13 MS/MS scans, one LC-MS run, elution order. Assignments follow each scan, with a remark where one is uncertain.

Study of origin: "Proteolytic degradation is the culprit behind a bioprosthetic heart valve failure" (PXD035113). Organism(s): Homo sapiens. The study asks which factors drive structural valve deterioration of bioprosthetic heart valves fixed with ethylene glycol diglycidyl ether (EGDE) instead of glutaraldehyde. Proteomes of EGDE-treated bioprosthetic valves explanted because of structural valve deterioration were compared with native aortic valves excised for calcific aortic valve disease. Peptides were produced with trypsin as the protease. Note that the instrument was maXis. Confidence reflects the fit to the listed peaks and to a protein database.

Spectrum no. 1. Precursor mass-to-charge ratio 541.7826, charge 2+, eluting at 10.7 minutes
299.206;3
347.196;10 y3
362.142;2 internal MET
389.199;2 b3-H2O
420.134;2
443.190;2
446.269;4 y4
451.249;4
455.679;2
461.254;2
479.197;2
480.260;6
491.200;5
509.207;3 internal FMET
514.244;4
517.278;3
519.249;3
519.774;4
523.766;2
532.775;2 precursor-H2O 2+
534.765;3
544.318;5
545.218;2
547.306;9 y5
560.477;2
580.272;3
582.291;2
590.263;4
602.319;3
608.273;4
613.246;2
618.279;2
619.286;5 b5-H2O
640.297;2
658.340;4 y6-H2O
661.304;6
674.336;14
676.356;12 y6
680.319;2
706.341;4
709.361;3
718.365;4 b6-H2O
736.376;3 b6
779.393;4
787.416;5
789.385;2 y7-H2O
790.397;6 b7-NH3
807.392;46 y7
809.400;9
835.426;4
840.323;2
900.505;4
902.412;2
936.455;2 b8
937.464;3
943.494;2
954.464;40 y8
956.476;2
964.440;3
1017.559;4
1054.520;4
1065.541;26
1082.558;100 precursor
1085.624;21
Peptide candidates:
1. KFMETVAEK (0.99)
Modifications: none | Chemical formula: C48H79N11O15S | Precursor error: +2.6 ppm

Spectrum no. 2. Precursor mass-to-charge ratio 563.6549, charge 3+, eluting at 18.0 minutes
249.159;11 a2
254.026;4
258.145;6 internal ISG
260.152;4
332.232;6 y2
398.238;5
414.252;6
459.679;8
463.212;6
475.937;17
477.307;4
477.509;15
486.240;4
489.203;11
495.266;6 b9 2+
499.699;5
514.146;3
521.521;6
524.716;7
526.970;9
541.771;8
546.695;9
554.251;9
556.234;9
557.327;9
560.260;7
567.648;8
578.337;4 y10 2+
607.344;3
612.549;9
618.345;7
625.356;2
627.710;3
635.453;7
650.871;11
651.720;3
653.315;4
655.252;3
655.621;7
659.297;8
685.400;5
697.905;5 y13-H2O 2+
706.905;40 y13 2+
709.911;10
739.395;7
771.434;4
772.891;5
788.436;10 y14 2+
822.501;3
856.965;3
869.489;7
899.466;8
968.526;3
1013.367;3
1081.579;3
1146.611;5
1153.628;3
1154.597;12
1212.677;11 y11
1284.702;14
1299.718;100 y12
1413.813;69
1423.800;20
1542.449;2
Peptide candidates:
1. IYISGMAPRPSLAK[Carbamidomethyl]K (0.65)
2. IYISGMAPRPSLAKK[Carbamidomethyl] (0.05)
3. anything else (0.30)

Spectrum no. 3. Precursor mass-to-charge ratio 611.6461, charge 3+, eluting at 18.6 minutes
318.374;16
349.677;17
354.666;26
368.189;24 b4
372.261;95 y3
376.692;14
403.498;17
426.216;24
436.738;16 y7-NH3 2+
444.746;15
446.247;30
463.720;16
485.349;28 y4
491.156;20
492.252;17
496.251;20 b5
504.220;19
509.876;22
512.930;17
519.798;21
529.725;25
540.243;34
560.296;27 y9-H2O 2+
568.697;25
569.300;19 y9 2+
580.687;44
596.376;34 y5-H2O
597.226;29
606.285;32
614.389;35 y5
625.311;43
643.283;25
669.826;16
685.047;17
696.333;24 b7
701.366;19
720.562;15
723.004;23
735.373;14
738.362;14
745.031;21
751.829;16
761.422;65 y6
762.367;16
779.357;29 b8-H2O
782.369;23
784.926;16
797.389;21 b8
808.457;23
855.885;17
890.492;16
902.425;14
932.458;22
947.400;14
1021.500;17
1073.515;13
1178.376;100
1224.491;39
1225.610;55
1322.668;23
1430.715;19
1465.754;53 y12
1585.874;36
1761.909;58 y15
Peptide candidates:
1. ANT[Dehydrated]VQEATFQM[Oxidation]ELPKK (0.40)
2. ANTVQEAT[Dehydrated]FQM[Oxidation]ELPKK (0.25)
3. ANTVQE[Dehydrated]ATFQM[Oxidation]ELPKK (0.15)
4. anything else (0.20)

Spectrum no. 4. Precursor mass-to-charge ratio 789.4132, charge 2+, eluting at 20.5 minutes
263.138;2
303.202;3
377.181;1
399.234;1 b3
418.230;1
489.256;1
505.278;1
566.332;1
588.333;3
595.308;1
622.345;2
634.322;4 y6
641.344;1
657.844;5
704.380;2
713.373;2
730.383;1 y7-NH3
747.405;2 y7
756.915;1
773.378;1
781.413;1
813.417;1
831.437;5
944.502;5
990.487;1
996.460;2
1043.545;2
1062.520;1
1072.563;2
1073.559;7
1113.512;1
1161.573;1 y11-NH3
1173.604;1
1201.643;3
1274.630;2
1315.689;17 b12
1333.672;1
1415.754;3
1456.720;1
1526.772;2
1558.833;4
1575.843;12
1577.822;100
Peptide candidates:
1. RIEISC[Carbamidomethyl]ALATEASR via the M+1 peak (0.30)
2. IN[Deamidated]FVGGNKLQSTGNK (0.05)
3. INFVGGN[Deamidated]KLQSTGNK (0.05)
4. anything else (0.60)

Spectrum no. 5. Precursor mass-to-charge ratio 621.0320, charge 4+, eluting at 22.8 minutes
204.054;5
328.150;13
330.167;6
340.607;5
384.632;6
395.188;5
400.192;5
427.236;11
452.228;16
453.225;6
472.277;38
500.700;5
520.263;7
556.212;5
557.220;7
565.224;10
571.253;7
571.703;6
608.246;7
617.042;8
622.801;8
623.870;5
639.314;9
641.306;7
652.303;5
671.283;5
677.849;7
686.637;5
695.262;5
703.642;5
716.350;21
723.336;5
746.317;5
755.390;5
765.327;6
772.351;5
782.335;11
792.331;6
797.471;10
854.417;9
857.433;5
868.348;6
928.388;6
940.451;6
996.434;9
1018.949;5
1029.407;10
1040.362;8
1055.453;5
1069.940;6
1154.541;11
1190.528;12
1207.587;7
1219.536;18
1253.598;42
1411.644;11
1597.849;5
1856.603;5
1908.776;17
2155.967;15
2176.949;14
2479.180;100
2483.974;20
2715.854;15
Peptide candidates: unknown

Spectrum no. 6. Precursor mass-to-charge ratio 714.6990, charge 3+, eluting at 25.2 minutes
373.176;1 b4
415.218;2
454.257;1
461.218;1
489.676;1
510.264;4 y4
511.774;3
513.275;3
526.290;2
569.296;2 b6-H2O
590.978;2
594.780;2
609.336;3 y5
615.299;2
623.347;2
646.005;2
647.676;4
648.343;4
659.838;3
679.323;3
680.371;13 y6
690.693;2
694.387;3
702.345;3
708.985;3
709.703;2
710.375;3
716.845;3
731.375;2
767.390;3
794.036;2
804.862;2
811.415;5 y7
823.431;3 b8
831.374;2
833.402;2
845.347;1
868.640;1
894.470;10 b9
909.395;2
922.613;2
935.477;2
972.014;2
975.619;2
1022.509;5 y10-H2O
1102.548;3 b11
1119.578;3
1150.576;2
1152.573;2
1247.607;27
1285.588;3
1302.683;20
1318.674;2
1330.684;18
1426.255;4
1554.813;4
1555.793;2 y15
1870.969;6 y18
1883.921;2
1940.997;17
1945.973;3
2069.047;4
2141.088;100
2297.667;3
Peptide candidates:
1. AEATTLHVAPQ[Ammonia-loss]GTAMAVSTFR (0.35)
2. anything else (0.65)

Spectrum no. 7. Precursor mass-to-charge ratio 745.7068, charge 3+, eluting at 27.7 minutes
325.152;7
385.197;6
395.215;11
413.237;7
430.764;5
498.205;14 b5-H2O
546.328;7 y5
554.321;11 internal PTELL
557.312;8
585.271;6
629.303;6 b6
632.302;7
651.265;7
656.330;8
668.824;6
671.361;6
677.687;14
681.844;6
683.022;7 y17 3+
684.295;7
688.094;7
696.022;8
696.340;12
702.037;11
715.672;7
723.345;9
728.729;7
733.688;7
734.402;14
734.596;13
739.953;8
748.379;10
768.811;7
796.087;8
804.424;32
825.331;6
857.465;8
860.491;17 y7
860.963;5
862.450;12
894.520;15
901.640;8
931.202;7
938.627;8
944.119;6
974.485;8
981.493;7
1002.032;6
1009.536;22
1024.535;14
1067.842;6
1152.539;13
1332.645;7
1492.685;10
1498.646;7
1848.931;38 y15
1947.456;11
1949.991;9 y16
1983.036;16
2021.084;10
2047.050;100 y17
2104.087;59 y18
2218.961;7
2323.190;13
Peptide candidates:
1. MGPTELLIEM[Oxidation]EDWKGDKVK (0.40)
2. anything else (0.60)

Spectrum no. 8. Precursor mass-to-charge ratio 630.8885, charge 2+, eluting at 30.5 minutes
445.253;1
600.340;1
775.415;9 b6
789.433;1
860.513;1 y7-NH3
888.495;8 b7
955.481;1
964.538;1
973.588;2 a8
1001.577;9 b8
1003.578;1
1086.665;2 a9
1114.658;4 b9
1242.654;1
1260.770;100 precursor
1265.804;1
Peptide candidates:
1. [Carbamidomethyl]-RLGVYELLLK (0.15)
2. RLGVYE[Carbamidomethyl]LLLK (0.10)
3. anything else (0.75)

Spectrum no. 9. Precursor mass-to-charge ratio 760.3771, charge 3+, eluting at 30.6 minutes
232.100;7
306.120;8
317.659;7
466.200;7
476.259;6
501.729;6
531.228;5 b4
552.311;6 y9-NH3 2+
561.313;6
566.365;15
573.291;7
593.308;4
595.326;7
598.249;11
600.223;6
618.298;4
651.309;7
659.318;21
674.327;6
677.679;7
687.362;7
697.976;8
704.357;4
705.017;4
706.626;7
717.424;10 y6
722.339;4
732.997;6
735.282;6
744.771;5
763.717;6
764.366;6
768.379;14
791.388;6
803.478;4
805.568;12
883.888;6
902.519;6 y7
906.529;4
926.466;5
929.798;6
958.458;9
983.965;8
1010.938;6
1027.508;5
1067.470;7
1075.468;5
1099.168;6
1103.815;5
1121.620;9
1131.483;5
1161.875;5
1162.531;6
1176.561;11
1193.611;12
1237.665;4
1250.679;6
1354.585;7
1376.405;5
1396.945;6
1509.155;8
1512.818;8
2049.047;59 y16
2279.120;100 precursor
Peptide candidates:
1. TEHYEEQIEAFK[Carbamidomethyl]SIIQEK (0.30)
2. anything else (0.70)

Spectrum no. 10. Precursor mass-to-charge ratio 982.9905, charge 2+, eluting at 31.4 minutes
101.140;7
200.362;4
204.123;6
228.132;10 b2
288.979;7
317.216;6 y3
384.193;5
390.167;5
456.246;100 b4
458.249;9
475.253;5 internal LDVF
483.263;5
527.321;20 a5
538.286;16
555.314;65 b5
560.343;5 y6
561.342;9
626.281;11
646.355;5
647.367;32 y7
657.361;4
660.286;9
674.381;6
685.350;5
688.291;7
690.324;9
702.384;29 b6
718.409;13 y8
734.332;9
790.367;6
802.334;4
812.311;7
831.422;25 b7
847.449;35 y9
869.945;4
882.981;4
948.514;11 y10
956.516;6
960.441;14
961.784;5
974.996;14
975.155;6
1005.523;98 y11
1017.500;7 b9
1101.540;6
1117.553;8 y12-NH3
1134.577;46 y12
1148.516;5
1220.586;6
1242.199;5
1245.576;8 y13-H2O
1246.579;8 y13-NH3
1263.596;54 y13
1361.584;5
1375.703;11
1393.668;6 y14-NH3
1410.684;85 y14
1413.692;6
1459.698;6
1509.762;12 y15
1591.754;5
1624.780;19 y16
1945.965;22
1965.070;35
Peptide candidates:
1. [Carbamidomethyl]-AVLDVFEEGTEASAATAVK (0.65)
2. anything else (0.35)

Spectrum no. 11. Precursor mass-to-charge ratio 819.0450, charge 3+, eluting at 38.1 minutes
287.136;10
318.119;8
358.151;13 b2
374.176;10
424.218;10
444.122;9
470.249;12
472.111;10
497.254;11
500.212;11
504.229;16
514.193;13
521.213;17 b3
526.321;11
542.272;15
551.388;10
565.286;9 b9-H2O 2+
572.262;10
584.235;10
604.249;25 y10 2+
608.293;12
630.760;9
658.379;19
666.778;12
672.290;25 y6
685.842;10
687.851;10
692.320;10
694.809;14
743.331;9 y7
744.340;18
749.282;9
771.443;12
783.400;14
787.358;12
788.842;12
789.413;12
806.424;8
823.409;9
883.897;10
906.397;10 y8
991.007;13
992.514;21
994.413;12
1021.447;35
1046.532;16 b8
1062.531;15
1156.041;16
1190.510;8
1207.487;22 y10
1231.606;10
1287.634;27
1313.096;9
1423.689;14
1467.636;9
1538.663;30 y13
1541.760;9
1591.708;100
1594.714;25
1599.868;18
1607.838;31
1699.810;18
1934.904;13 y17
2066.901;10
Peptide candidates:
1. [Carbamidomethyl]-HYYIGIIETTWDYASDHGEK (0.20)
2. H[Carbamidomethyl]YYIGIIETTWDYASDHGEK (0.20)
3. anything else (0.60)

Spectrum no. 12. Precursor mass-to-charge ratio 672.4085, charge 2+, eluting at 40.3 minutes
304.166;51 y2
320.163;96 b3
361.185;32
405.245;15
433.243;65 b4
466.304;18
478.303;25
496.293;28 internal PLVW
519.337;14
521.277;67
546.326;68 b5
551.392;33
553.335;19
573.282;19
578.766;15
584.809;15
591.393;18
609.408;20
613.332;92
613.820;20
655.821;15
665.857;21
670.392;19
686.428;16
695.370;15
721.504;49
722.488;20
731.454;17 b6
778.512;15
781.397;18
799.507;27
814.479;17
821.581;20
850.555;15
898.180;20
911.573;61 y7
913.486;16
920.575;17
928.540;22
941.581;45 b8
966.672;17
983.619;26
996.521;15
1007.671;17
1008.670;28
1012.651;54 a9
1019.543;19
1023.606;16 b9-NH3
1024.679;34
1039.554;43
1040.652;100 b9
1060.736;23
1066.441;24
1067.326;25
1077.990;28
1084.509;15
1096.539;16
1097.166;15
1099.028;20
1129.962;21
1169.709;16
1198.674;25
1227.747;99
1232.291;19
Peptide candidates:
1. GYVIIK[Carbamidomethyl]PLVWV (0.70)
2. anything else (0.30)

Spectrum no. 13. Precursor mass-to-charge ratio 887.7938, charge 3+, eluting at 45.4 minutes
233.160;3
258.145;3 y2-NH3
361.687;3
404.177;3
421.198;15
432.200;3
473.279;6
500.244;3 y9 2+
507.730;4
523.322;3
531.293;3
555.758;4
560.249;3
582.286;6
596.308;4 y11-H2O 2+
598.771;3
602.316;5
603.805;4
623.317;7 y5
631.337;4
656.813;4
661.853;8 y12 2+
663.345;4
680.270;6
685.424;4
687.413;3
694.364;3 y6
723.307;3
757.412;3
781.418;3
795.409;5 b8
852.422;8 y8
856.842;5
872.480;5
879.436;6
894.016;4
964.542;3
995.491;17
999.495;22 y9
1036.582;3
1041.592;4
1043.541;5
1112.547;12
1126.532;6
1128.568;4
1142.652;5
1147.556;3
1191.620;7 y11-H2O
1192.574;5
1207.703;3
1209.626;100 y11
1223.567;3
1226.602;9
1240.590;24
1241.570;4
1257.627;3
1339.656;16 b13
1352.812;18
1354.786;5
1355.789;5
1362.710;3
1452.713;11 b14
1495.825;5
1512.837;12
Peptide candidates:
1. QAPGQGLE[Methyl]WMGGIIPIFGTANYAQK (0.30)
2. anything else (0.70)